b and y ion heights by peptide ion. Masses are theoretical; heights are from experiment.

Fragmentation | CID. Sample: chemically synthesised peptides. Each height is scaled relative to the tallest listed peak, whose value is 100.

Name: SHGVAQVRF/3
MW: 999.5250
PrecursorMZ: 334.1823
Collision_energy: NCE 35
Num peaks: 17
166.086 6 y1
191.098 2 b4 2+
211.132 8 y3 2+
225.098 1 b2
226.616 22 b5 2+
275.161 24 y4 2+
282.120 53 b3
290.646 56 b6 2+
310.679 13 y5 2+
322.187 29 y2
340.180 2 b7 2+
381.188 17 b4
418.230 17 b8 2+
421.256 100 y3
452.225 25 b5
549.314 12 y4
580.284 9 b6

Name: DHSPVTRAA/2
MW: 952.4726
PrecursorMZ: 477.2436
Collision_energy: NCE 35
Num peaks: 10
253.093 63 b2
317.193 2 y3
340.125 41 b3
397.201 7 b7 2+
418.241 2 y4
419.730 18 y8 2+
432.720 19 b8 2+
517.309 1 y5
614.362 100 y6
701.394 59 y7

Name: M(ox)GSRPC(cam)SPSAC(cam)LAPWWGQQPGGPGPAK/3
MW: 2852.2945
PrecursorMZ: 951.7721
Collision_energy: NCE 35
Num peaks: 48
448.197 2 b4
469.277 3 y5
524.221 1 b10 2+
526.298 2 y6
583.320 2 y7
590.299 5 y12 2+
604.236 6 b11 2+
660.778 13 b12 2+
680.373 72 y8
683.339 3 y13 2+
696.297 50 b13 2+
705.281 2 b6
731.865 48 y14 2+
744.823 4 b14 2+
767.383 12 y15 2+
792.313 8 b7
808.431 9 y9
823.926 2 y16 2+
837.863 11 b15 2+
889.365 2 b8
903.941 4 y17 2+
930.903 57 b16 2+
936.490 9 y10
939.459 6 y18 2+
976.398 4 b9
993.511 36 y11
1023.443 15 b18 2+
1031.502 2 y20 2+
1047.435 5 b10
1075.018 3 y21 2+
1087.472 100 b19 2+
1135.998 2 b20 2+
1155.033 2 y22 2+
1164.509 5 b21 2+
1179.591 12 y12
1193.020 7 b22 2+
1203.560 2 y23 2+
1207.465 4 b11
1270.057 3 b24 2+
1281.610 2 y24 2+
1318.583 1 b25 2+
1320.549 5 b12
1354.102 9 b26 2+
1365.670 3 y13
1391.586 46 b13
1462.723 39 y14
1533.760 4 y15
1674.719 2 b15

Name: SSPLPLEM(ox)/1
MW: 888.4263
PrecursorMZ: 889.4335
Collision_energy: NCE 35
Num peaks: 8
295.096 2 y2
408.180 2 y3
505.233 100 y4
595.345 4 b6
618.317 1 y5
715.370 74 y6
724.388 20 b7
802.401 1 y7

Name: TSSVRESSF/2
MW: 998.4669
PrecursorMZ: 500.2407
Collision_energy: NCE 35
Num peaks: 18
166.086 24 y1
189.087 26 b2
253.118 27 y2
276.119 1 b3
340.150 4 y3
375.187 3 b4
406.201 17 y7 2+
417.701 10 b8 2+
449.717 9 y8 2+
469.193 70 y4
531.289 14 b5
625.294 34 y5
660.331 11 b6
724.362 17 y6
747.363 37 b7
811.394 100 y7
834.395 50 b8
898.427 6 y8

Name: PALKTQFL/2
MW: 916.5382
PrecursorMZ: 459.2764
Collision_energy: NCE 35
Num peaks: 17
132.102 2 y1
169.097 35 b2
279.170 36 y2
282.181 20 b3
320.195 2 b6 2+
375.231 8 y6 2+
393.729 68 b7 2+
407.229 2 y3
410.276 11 b4
410.750 3 y7 2+
508.277 5 y4
511.324 7 b5
636.372 29 y5
639.382 30 b6
749.456 100 y6
786.451 28 b7
820.493 36 y7

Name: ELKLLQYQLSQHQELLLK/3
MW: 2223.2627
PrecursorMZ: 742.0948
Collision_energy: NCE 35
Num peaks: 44
242.660 4 b4 2+
243.134 4 b2
260.197 8 y2
308.207 4 y5 2+
371.229 4 b3
372.237 3 y6 2+
373.281 5 y3
440.766 16 y7 2+
444.763 4 b7 2+
484.313 22 b4
486.365 17 y4
504.795 3 y8 2+
508.792 1 b8 2+
548.311 16 y9 2+
565.334 3 b9 2+
597.397 8 b5
604.854 13 y10 2+
608.850 5 b10 2+
615.408 13 y5
668.883 13 y11 2+
672.880 14 b11 2+
725.456 36 b6
743.466 4 y6
750.414 32 y12 2+
805.438 28 b13 2+
814.444 55 y13 2+
869.960 7 b14 2+
870.986 89 y14 2+
880.525 29 y7
888.519 4 b7
926.502 12 b15 2+
927.528 100 y15 2+
983.044 26 b16 2+
991.575 32 y16 2+
1008.584 12 y8
1016.578 11 b8
1039.586 24 b17 2+
1048.117 4 y17 2+
1095.616 24 y9
1129.662 3 b9
1208.700 8 y10
1216.694 3 b10
1336.758 5 y11
1481.811 1 b12